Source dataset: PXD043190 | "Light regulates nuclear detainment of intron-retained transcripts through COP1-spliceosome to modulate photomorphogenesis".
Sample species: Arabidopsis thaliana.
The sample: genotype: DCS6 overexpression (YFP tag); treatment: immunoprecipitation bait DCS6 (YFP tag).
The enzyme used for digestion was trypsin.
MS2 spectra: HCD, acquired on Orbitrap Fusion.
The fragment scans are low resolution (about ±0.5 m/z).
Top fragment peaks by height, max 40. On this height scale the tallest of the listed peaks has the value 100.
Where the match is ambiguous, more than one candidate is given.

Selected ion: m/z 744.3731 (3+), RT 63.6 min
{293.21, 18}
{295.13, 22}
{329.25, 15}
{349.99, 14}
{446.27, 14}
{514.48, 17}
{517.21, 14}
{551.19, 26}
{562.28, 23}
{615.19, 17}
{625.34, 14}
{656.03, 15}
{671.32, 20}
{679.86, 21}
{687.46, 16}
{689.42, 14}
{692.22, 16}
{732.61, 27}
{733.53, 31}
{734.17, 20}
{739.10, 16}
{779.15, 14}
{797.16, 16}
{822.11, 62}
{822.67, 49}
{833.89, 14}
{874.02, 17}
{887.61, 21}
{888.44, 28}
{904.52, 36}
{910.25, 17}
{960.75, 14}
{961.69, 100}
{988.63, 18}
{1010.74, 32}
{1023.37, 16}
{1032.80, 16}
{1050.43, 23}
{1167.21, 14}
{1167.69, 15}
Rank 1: NPVDYSRPQGETNLVDWLK
How sure: fairly confident, 90%
Competing matches: none found
Monoisotopic mass: 2230.1018 Da
Intensity explained: 18%
Cleavages seen: 5 of 18
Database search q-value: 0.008
Measured neutral mass: 2230.097 Da
Stretches of unproven order: N1-P2, V3-Y5, S6-E11, N13-D16, W17-K19
Marked peaks:
- 293.21: b3-18
- 446.27: y3
- 822.11: y14^2
- 887.61: y7
- 988.63: y8
- 1010.74: y17^2